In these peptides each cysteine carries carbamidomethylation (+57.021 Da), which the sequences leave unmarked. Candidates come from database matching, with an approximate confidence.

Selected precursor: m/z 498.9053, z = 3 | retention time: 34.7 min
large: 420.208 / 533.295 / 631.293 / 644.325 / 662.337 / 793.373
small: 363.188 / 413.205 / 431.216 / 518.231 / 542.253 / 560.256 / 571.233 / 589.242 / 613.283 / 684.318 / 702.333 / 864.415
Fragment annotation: 363.19 = y3 | 413.21 = b4-H2O | 420.21 = y4 | 431.22 = b4 | 533.30 = y5 | 542.25 = b5-H2O | 560.26 = b5 | 613.28 = b6-H2O | 631.29 = b6 | 644.33 = y6-H2O | 662.34 = y6 | 684.32 = b7-H2O | 702.33 = b7 | 793.37 = y7 | 864.42 = y8
Top candidate: TDITEAAMELGSEK (very strong, 99%)
Theoretical neutral mass: 1493.6919 Da | Precursor error: +1.4 ppm | Matched intensity: 94% | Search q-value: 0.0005 | Residues whose order the peaks leave open: T1-T4, S12-K14

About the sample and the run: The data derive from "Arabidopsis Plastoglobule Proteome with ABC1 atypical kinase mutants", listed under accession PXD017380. The analysed material came from Arabidopsis thaliana. The sample: strain: Col-0; time: 2.5 weeks growth; medium: soil, 16 hour photoperiod. Proteins were subjected to digestion with trypsin. Instrument: Q Exactive.